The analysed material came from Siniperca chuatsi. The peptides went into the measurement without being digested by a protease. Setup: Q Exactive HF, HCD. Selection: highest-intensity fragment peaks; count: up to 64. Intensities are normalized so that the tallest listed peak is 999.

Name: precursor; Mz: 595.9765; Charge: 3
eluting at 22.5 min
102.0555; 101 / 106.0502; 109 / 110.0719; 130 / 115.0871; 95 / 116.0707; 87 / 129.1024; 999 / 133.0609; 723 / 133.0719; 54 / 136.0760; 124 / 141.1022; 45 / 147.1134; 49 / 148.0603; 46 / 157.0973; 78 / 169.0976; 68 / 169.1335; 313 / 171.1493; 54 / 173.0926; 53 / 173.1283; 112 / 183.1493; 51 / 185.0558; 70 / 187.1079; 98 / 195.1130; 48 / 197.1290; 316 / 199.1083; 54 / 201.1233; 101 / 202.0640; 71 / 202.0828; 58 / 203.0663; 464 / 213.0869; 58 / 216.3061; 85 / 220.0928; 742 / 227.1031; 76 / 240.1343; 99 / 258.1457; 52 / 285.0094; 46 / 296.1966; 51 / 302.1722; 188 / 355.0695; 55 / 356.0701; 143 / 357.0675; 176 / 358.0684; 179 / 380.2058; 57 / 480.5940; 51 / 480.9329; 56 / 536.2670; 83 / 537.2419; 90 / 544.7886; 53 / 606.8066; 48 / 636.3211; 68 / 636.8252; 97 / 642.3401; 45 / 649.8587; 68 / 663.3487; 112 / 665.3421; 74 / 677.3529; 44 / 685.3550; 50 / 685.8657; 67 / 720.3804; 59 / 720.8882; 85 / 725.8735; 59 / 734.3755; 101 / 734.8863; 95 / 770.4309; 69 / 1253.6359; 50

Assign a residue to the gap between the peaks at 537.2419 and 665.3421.
Observed 128.1002, residue mass 128.0950, matched to lysine (K).

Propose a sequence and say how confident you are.
1. GVNHEKYDKSLPVVSN (almost certain, 99%)

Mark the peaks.
133.0609 is y1, 220.0928 is y2, 157.0973 is b2, 537.2419 is b5, 665.3421 is b6, 536.2670 is b9++, 636.3211 is b11++, 734.3755 is b13++, 202.0828 is y2-H2O, 203.0663 is y2-NH3, 1253.6359 is b11-H2O, 725.8735 is b13-NH3++, 129.1024 is a2, 169.0976 is VS-H2O internal, 169.1335 is PV-CO internal, 173.1283 is SL-CO internal, 187.1079 is VS internal, 197.1290 is PV internal, 201.1233 is SL internal, 240.1343 is EK-H2O internal, 258.1457 is EK internal, 296.1966 is PVV internal, 102.0555 is immonium E, 110.0719 is immonium H, 136.0760 is immonium Y, 636.8252 is b11++ 13C

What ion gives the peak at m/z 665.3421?
Peak at m/z 665.3421, assigned b6: the first 6 residues (GVNHEK), charge 1+.

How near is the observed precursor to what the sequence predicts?
The m/z should be 595.9758 in theory, so the error is +1.1 ppm.